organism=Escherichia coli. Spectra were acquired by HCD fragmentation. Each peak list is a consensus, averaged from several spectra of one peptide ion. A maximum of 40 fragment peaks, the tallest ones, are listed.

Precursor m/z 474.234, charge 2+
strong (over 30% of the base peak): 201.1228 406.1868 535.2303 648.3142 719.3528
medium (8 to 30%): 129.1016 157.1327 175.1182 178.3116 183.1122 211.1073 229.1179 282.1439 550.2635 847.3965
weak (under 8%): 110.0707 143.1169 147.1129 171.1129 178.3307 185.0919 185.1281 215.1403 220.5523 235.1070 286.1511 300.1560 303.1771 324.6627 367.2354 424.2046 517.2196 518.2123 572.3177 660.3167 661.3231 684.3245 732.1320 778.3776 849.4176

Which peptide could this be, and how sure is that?
- EVAIECQR, 0.99

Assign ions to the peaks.
143.1169 = internal VA-CO; 157.1327 = internal AI-CO; 171.1129 = internal VA; 175.1182 = y1; 185.1281 = internal AI; 201.1228 = a2; 211.1073 = b2-H2O; 229.1179 = b2; 282.1439 = b3-H2O; 286.1511 = y2-NH3; 300.1560 = b3; 303.1771 = y2; 324.6627 = y5^2; 406.1868 = y3; 517.2196 = y4-H2O; 535.2303 = y4; 648.3142 = y5; 719.3528 = y6

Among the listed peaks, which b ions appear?
b2 and b3.

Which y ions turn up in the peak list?
y1, y2, y3, y4, y5 and y6.